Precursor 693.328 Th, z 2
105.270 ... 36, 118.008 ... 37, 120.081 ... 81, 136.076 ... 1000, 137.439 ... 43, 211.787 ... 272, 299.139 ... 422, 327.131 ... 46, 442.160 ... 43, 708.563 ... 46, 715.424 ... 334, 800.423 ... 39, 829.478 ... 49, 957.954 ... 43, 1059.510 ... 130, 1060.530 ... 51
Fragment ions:
- y6+, 715.424
- y7+ +N, 829.478
- y9+ +DD, 1059.510
- b2+ +YY, 327.131
- b3+ +D, 442.160
- a2+, 299.139
- imm. F, 120.081
- imm. Y, 136.076
Interpretation: YYDDNPAFRPK
Reliability: 90%
Modified residues: none; Calculated monoisotopic mass: 1384.6412 Da; Bonds covered: 4 of 10; Protein's organism: Bacillus subtilis; Order taken from the database: P6-K11

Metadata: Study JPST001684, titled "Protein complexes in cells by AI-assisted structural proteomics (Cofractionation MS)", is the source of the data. The sample was taken from Bacillus subtilis subsp. subtilis str. 168. Sample conditions: strain: 168. The protease used was trypsin. Mass spectrometer used: Q Exactive.